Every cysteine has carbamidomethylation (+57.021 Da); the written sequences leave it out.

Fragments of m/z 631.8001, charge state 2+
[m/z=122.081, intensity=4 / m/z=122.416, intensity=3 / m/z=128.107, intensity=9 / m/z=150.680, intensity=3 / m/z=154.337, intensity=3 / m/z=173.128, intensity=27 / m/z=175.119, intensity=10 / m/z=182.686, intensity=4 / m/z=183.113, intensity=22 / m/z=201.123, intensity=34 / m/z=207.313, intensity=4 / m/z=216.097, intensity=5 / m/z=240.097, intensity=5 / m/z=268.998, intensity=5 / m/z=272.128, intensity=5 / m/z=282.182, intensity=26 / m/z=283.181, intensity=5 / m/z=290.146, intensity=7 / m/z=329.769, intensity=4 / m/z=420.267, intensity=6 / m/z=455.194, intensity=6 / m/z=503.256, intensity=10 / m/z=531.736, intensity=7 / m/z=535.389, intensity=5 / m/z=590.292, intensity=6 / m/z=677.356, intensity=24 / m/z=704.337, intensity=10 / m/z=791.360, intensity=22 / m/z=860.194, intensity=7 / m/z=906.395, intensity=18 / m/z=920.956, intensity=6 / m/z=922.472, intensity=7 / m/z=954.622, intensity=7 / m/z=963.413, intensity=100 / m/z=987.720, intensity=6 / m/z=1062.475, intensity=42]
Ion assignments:
175.119	y1 +R
290.146	y2 +N[Deamidated]
503.256	y4 +NV
590.292	y5 +S
704.337	y6 +N
791.360	y7 +S
906.395	y8 +D
963.413	y9 +G
1062.475	y10 +V
531.736	y10^2
201.123	b2 +VT
183.113	b2-H2O
282.182	b3-H2O
173.128	a2
Plausible peptides:
- VTVGDSNSNVN[Deamidated]R 0.95
- VTVGDSNSN[Deamidated]VNR 0.05
Formula: C49H83N17O22; Error: -3.3 ppm; Cleavages seen: 9 of 11; Neutral mass: 1261.586 Da

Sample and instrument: Organism of origin: Homo sapiens. Dissociation method: HCD.